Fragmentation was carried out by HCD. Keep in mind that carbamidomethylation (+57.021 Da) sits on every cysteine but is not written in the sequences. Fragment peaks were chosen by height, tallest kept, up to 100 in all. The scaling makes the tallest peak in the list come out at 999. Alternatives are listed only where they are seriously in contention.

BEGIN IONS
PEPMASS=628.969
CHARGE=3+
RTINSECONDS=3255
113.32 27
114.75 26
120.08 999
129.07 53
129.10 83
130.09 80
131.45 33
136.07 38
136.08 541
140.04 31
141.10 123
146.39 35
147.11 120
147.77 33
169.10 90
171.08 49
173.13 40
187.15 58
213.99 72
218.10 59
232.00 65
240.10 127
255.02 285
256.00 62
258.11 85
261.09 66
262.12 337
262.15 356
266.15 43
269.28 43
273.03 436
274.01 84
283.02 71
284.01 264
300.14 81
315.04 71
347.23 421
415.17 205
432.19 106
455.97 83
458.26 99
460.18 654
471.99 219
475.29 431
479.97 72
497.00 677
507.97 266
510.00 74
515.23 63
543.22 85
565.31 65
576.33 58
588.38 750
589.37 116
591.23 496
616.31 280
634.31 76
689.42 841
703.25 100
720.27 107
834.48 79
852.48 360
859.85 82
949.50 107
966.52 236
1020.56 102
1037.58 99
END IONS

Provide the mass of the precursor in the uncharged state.
1883.885 Da; that is (m/z − 1.00728) times 3.

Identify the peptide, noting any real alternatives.
[Gln->pyro-Glu]-QSFNMEQANYTIQSLK (confidence 0.99)

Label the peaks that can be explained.
147.11: y1, 347.23: y3, 475.29: y4, 588.38: y5, 689.42: y6, 852.48: y7, 966.52: y8, 460.18: b4, 591.23: b5, 720.27: b6, 129.10: y1-H2O, 130.09: y1-NH3, 458.26: y4-NH3, 834.48: y7-H2O, 949.50: y8-NH3, 703.25: b6-NH3, 171.08: a2, 432.19: a4, 240.10: EQ-H2O internal, 258.11: EQ internal, 261.09: ME internal, 262.12: FN internal, 120.08: immonium F, 136.08: immonium Y